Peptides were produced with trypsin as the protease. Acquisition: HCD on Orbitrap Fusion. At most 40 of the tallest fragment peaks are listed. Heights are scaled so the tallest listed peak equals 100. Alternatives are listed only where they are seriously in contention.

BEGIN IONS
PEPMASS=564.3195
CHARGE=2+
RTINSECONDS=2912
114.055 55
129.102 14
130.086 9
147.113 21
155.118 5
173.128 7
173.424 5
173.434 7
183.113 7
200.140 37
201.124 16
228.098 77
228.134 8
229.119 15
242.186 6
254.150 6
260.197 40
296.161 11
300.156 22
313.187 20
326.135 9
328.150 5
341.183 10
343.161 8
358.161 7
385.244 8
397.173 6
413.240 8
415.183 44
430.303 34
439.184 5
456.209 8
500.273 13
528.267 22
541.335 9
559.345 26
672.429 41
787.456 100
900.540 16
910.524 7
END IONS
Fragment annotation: y7 (787.456); b2 (228.098); b1 (114.055); int(DIEG) (415.183); y6 (672.429); y2 (260.197); int(NI-CO) (200.140); y4 (430.303); y5 (559.345); int(IEG) (300.156); y1 (147.113); a3 (313.187); int(ID-CO) (201.124); y8 (900.540); int(ID) (229.119); y1-H2O (129.102); b3 (341.183); y1-NH3 (130.086); y5-H2O (541.335); b4 (456.209); int(NI) (228.134); int(NID) (343.161); int(IEGI) (413.240); int(DIE) (358.161); y2-H2O (242.186); b4-NH3 (439.184)
Possible peptides: {"[+42.0106]-ANIDIEGILK": "99%"}
PTMs: acetylation on the N-terminus; Chemical formula: C50H86N12O17; Theoretical neutral mass: 1126.6234 Da; Precursor mass error: +0.9 ppm; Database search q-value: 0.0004; Observed mass: 1126.624 Da